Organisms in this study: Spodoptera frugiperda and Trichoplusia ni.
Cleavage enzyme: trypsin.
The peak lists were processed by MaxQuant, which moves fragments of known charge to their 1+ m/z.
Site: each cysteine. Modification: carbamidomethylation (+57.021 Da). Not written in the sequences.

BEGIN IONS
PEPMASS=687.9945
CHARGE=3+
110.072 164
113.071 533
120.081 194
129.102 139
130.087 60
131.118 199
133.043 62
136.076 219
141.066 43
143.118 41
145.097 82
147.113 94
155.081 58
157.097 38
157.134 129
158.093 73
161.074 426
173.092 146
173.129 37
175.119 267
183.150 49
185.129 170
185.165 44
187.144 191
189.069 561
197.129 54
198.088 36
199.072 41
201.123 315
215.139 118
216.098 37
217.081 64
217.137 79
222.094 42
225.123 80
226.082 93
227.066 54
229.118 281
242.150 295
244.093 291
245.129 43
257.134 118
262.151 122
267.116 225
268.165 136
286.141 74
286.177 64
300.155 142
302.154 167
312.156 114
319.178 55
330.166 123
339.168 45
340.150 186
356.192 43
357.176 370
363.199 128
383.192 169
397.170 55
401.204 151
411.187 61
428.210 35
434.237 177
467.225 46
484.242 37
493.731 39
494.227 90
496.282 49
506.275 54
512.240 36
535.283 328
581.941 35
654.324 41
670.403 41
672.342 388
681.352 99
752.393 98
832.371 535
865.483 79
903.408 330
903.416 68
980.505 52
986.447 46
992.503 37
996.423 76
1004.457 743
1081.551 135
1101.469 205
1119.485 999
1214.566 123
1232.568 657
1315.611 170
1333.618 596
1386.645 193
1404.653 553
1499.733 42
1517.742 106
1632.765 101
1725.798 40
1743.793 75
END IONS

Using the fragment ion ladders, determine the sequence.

The precursor at m/z 687.9945, charge 3+, has a neutral mass of 2060.962 Da.

y-ion ladder, read starting at the C-terminus, from H2O plus a proton (19.018):
y1 175.119: +156.101 = R
y2 262.151: +87.032 = S
y3 363.199: +101.048 = T
y4 434.237: +71.038 = A
y5 535.283: +101.046 = T
y6 672.342: +137.059 = H
y7 832.371: +160.029 = C(+57.02)
y8 903.408: +71.037 = A
y9 1004.457: +101.049 = T
y10 1119.485: +115.028 = D
y11 1232.568: +113.083 = L/I
y12 1333.618: +101.050 = T
y13 1404.653: +71.035 = A
y14 1517.742: +113.089 = L/I
y15 1632.765: +115.023 = D
The last y ion falls 429.20 short of MH+, which corresponds to a stretch that the mass alone does not identify

Reading the b ions from the N-terminus, with a proton (1.007) as the start:
b2 189.069: +188.062 = a gap that could be G + M, or S + T
b3 302.154: +113.085 = L/I

Joining the ladders at b 302.154 and y 1632.765: 128.06 = Q

Reading, N- to C-terminus: [188.062]LQDLATLDTACHTATSR (unresolved stretches are given as masses). Each L may be isoleucine.

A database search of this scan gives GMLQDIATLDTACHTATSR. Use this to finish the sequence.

Gap 188.062 -> GM (188.062)
The peptide's calculated mass is 2060.962 Da.

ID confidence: firm
Assignments: 110.072 imm H; 133.043 imm C(cam); 145.097 int AT-CO; 155.081 int AT-H2O; 157.134 int IA-CO; 158.093 y_1-NH3; 161.074 a_2; 173.092 int AT; 175.119 y_1; 185.129 int IA; 187.144 int TL-CO; 189.069 b_2; 197.129 int TL-H2O; 199.072 int DT-H2O; 201.123 int DI-CO; 215.139 int TL; 216.098 int QD-CO; 217.081 int DT; 229.118 int DI; 242.150 int LQ; 244.093 int QD; 262.151 y_2; 268.165 int IAT-H2O; 286.177 int IAT; 300.155 int DIA; 302.154 b_3; 312.156 int TLD-H2O; 330.166 int TLD; 357.176 int LQD; 363.199 y_3; 401.204 int DIAT; 434.237 y_4; 493.731 y_9-H2O 2+; 535.283 y_5; 672.342 y_6; 832.371 y_7; 903.408 y_8; 986.447 y_9-H2O; 1004.457 y_9; 1101.469 y_10-H2O; 1119.485 y_10; 1214.566 y_11-H2O; 1232.568 y_11; 1315.611 y_12-H2O; 1333.618 y_12; 1386.645 y_13-H2O; 1404.653 y_13; 1499.733 y_14-H2O; 1517.742 y_14; 1632.765 y_15; 1743.793 y_16-NH3